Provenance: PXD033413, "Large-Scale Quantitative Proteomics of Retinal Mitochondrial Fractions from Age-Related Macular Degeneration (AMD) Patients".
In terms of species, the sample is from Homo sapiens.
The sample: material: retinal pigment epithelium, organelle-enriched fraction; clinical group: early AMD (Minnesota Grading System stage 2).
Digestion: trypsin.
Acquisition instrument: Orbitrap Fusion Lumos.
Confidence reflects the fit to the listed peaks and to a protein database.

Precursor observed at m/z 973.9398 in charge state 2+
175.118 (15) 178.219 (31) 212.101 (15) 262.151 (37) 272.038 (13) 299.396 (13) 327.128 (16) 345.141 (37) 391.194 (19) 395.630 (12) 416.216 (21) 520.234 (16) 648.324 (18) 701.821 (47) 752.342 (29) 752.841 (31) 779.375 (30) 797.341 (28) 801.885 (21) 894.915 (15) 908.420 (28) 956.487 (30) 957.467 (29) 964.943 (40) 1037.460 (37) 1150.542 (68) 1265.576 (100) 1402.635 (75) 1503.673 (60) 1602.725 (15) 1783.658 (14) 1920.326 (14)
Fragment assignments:
* 175.118 = y1+ +R
* 262.151 = y2+ +S
* 391.194 = y3+ +E
* 520.234 = y4+ +E
* 648.324 = y5+ +K
* 779.375 = y6+ +M
* 908.420 = y7+ +E
* 1037.460 = y8+ +Q(+0.98)
* 1150.542 = y9+ +L
* 1265.576 = y10+ +D
* 1402.635 = y11+ +H
* 701.821 = y11++
* 1503.673 = y12+ +T
* 752.342 = y12++
* 1602.725 = y13+ +V
* 801.885 = y13++
* 894.915 = y15++ +AD
* 345.141 = b4+
* 797.341 = b8+
* 212.101 = b3-H2O+
* 327.128 = b4-H2O+
* 964.943 = prec-H2O++
* 752.841 = y12++ 13C
Candidates:
#1 GTADVTHDLQ(+0.98)EMKEESR (near certain, 99%)
Mods: deamidation on Q10 | Mass error: -1.9 ppm | Protein: Solute carrier family 2, facilitated glucose transporter member 1 (SLC2A1, P11166) | Protein positions: 233-249 | Protein's organism: Homo sapiens | Observed mass: 1945.865 Da | Order not shown by the fragments: G1-T2, A3-D4